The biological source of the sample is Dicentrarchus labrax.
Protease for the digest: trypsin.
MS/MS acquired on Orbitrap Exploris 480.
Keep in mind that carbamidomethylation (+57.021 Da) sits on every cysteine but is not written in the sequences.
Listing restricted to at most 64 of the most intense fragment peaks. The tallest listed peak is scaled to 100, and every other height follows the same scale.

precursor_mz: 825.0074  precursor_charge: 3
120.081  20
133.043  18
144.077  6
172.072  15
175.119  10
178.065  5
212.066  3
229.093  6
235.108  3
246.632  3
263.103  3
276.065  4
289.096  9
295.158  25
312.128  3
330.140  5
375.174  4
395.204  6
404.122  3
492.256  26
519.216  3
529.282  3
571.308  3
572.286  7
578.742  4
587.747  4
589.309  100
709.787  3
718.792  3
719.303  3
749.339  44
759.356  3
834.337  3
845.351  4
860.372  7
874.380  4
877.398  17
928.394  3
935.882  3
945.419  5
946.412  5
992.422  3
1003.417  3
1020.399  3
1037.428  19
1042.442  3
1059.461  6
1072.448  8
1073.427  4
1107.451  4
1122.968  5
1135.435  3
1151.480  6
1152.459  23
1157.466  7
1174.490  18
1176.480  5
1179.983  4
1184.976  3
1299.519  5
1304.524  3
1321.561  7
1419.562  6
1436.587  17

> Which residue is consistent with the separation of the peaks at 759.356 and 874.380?
The difference is 115.024, which corresponds to aspartate (D), residue mass 115.027.

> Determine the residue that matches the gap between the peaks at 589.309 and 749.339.
The residue matching the gap of 160.030 is cysteine (C) with carbamidomethylation, residue mass 160.031.

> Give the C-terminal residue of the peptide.
Arginine (R).

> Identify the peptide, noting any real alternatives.
1. NGGTCIRDANDFDCQCPPGYR (very strong)

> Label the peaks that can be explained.
  120.081 imm. F
  133.043 imm. C(cam)
  144.077 a2
  172.072 b2
  175.119 y1
  212.066 b3-NH3
  229.093 b3
  235.108 internal-DF-CO
  246.632 y4(2+)
  263.103 internal-DF
  276.065 internal-DC
  289.096 internal-CQ
  295.158 y5(2+)
  312.128 b4-H2O
  330.140 b4
  375.174 y6(2+)
  395.204 y3
  404.122 internal-DCQ
  492.256 y4
  519.216 y8(2+)
  572.286 y5-NH3
  578.742 b11-H2O(2+)
  587.747 b11(2+)
  589.309 y5
  709.787 b13-H2O(2+)
  718.792 b13(2+)
  749.339 y6
  759.356 b7
  860.372 y7-NH3
  874.380 b8
  877.398 y7
  928.394 b9-NH3
  935.882 y15(2+)
  945.419 b9
  992.422 y16(2+)
  1020.399 y8-NH3
  1037.428 y8
  1042.442 b10-NH3
  1059.461 b10
  1072.448 y17(2+)
  1122.968 y18(2+)
  1135.435 y9-NH3
  1151.480 y19(2+)
  1152.459 y9
  1157.466 b11-NH3
  1174.490 b11
  1179.983 y20(2+)
  1299.519 y10
  1304.524 b12-NH3
  1321.561 b12
  1419.562 b13-NH3
  1436.587 b13